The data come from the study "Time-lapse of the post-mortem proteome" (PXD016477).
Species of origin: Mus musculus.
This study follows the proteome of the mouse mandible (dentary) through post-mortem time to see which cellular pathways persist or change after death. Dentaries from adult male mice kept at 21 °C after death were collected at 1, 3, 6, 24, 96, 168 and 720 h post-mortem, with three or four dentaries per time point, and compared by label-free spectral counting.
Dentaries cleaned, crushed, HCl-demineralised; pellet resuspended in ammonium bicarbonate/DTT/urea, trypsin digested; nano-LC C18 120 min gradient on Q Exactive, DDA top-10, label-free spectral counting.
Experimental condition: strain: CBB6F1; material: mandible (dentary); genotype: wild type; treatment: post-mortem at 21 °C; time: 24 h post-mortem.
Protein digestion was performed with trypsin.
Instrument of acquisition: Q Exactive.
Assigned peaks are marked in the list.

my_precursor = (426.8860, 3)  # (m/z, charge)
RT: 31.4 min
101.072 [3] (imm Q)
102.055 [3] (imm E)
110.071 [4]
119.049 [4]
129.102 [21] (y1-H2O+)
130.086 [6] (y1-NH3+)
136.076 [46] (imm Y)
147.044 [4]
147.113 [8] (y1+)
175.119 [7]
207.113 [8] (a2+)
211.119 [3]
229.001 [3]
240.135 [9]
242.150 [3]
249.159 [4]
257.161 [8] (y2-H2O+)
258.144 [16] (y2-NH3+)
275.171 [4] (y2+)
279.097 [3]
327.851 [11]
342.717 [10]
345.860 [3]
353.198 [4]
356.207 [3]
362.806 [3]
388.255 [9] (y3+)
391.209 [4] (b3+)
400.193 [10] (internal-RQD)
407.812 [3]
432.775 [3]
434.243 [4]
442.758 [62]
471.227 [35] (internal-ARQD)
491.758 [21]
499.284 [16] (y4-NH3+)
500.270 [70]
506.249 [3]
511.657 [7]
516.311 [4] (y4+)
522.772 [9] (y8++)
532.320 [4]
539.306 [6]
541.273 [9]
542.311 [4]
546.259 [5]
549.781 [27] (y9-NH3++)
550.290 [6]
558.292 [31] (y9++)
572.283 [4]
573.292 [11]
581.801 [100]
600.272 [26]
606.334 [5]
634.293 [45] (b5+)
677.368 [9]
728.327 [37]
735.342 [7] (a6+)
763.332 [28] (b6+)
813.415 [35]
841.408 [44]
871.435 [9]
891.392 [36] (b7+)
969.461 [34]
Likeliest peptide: YARQDEQLQK (firm, 99%)
Molecular formula: C54H87N17O19
Mass error: -0.2 ppm
Share of listed intensity explained: 39%
Protein's organism: Mus musculus
Precursor neutral mass: 1277.636 Da
Specificity: one end was not made by the enzyme